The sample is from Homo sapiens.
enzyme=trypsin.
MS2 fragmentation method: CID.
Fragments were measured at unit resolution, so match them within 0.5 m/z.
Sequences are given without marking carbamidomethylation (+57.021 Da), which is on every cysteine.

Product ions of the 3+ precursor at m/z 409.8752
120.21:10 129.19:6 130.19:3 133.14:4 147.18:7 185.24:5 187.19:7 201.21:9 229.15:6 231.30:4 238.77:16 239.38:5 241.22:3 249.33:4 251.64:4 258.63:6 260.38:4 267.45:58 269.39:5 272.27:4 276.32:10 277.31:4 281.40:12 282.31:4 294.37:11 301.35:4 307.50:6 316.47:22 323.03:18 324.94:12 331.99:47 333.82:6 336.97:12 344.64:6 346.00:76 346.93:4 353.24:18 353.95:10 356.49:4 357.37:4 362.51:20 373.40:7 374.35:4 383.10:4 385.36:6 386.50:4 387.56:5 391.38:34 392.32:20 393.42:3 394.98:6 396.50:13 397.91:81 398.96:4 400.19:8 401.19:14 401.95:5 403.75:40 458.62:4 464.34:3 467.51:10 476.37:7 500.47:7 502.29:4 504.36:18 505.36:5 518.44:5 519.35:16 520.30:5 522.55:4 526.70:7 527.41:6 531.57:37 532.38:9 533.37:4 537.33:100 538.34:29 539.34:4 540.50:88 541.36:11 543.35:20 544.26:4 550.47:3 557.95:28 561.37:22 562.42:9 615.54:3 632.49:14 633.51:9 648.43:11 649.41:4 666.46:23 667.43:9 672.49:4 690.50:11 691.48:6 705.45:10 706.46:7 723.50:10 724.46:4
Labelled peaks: y1 +K = 147.18, y2 +F = 294.37, y4 +EN = 537.33, y5 +E = 666.46, y6 +G = 723.50, y6(2+) = 362.51, y9(2+) +KDL = 540.50, b3 +FKD = 391.38, b4 +L = 504.36, b5 +G = 561.37, b5(2+) = 281.40, b6 +E = 690.50, b6(2+) = 346.00, y4-H2O = 519.35, b5-H2O = 543.35, b2 or y2-H2O = 276.32, b8(2+) or y8-H2O(2+) = 467.51, parent-H2O(3+) = 403.75, F immonium = 120.21, b4 13C = 505.36, y4 13C = 538.34, b5-H2O 13C = 544.26, b5 13C = 562.42, y5 13C = 667.43, b6 13C = 691.48, y6 13C = 724.46
Interpretation: FKDLGEENFK via the M+1 peak, more likely than not; alternatively RLQYEM(ox)PFK, less likely